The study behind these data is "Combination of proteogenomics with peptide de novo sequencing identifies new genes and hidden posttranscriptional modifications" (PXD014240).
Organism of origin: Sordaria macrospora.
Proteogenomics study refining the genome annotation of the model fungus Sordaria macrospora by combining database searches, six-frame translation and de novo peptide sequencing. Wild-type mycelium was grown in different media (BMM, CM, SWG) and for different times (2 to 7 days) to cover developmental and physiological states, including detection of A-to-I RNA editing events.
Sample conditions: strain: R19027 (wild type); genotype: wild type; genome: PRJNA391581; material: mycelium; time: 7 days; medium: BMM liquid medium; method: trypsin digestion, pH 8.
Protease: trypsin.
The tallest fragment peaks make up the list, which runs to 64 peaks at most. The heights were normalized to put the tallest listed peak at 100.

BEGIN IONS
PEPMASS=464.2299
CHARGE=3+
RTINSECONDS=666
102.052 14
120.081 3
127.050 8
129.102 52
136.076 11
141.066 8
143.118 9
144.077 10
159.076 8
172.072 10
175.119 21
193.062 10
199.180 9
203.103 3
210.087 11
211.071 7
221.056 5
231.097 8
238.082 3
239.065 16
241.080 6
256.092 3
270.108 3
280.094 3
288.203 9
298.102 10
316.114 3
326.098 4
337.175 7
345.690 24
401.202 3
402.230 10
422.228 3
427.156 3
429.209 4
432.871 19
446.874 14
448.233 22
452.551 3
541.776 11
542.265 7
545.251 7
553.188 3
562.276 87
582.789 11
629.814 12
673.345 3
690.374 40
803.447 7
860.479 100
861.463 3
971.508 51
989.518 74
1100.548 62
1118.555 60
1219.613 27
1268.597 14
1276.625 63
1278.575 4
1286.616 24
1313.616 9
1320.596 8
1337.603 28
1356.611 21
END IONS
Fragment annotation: y1 +R = 175.119 | y2 +I = 288.203 | y3 +C[+57.0215] = 448.233 | y4 +N = 562.276 | y5 +K = 690.374 | y5++ = 345.690 | y6 +L = 803.447 | y6++ = 402.230 | y7 +G = 860.479 | y8 +E = 989.518 | y9 +E = 1118.555 | y10 +T = 1219.613 | y11 +G = 1276.625 | b2 +NG = 172.072 | y4-NH3 = 545.251 | y5-NH3 = 673.345 | y5-NH3++ = 337.175 | y7-NH3++ = 422.228 | y8-H2O = 971.508 | y9-H2O = 1100.548 | y11-H2O++ = 629.814 | b3-NH3 = 256.092 | a2 = 144.077 | GT-H2O internal = 141.066 | GT internal = 159.076 | TE-CO internal = 203.103 | TE internal = 231.097 | EEG-H2O internal = 298.102 | EEG internal = 316.114
Suggested sequence: NGTEEGLKNC[+57.0215]IR (0.99)
PTMs: carbamidomethylation on C10
Calculated mass: 1389.6671 Da
Error: +0.6 ppm
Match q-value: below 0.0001
Protein's organism: Sordaria macrospora
Neutral mass: 1389.668 Da
Stretches of unproven order: none